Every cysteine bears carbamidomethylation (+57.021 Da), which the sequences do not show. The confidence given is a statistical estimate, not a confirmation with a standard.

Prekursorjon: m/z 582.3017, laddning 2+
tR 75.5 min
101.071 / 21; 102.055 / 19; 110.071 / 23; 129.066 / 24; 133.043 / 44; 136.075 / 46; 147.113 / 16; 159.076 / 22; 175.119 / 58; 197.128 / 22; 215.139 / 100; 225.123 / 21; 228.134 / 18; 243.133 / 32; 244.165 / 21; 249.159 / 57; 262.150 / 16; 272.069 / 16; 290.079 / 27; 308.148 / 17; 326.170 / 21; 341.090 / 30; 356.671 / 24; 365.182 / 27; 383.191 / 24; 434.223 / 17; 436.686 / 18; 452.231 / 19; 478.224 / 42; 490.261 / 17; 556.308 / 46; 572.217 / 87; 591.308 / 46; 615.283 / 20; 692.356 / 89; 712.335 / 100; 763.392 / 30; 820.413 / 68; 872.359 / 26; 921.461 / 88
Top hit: ELTGATTEVSR (99%)
Modifications: none; Chemical formula: C47H82N14O20; Matched intensity: 49%; Bonds covered: 8 of 10; Observed mass: 1162.589 Da; Order taken from the database: E1-L2, E8-V9
Fragment matches:
101.071 / 21 internal GA-CO; 102.055 / 19 a1; 110.071 / 23 n/a; 129.066 / 24 internal GA; 133.043 / 44 n/a; 136.075 / 46 n/a; 147.113 / 16 n/a; 159.076 / 22 internal TG; 175.119 / 58 y1; 197.128 / 22 n/a; 215.139 / 100 a2; 225.123 / 21 b2-H2O; 228.134 / 18 n/a; 243.133 / 32 b2; 244.165 / 21 n/a; 249.159 / 57 n/a; 262.150 / 16 y2; 272.069 / 16 n/a; 290.079 / 27 n/a; 308.148 / 17 n/a; 326.170 / 21 b3-H2O; 341.090 / 30 n/a; 356.671 / 24 n/a; 365.182 / 27 n/a; 383.191 / 24 b4-H2O; 434.223 / 17 n/a; 436.686 / 18 n/a; 452.231 / 19 y9-H2O^2; 478.224 / 42 n/a; 490.261 / 17 y4; 556.308 / 46 n/a; 572.217 / 87 n/a; 591.308 / 46 y5; 615.283 / 20 n/a; 692.356 / 89 y6; 712.335 / 100 n/a; 763.392 / 30 y7; 820.413 / 68 y8; 872.359 / 26 n/a; 921.461 / 88 y9

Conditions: Sample: Homo sapiens. The sample: material: primary fallopian tube epithelial cells. The proteins had been digested by trypsin. Precursors were fragmented using HCD.